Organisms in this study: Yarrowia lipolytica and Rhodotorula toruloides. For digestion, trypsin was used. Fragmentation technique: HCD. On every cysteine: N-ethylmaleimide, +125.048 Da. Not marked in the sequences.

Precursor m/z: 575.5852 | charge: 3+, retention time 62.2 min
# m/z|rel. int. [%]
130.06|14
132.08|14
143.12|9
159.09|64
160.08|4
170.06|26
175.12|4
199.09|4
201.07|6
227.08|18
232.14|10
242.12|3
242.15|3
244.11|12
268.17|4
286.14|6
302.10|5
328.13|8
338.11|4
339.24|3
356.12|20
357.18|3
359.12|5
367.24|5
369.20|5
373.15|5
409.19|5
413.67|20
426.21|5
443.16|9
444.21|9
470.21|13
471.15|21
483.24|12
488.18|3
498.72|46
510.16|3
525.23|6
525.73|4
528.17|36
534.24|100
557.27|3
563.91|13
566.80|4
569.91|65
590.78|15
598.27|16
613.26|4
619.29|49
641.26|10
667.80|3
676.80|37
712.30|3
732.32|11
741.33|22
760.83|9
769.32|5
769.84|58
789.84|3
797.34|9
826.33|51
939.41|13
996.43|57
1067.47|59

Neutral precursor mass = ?
It is 1723.734 Da, since (m/z − 1.00728) × 3 gives that value.

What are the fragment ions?
159.09: imm W, 175.12: y1, 232.14: y2, 242.12: y4 2+, 242.15: int. GIA, 244.11: b2, 286.14: int. DGI, 302.10: int. GED, 357.18: int. DGIA, 359.12: int. GEDG, 369.20: y3, 373.15: b3, 413.67: y6 2+, 470.21: y7 2+, 483.24: y4, 488.18: b4, 498.72: y8 2+, 525.23: y9-H2O 2+, 525.73: y9-NH3 2+, 534.24: y9 2+, 569.91: parent-NH3 3+, 590.78: y10 2+, 598.27: y5, 619.29: y11 2+, 667.80: y12-H2O 2+, 676.80: y12 2+, 732.32: y13-H2O 2+, 741.33: y13 2+, 760.83: y14-H2O 2+, 769.84: y14 2+, 826.33: y6, 939.41: y7, 996.43: y8, 1067.47: y9

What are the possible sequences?
WGEDGIAGLCDNHGR (secure, 99%)

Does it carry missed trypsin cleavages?
None were missed.

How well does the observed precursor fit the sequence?
The error is -2.0 ppm, given a calculated m/z of 575.5864.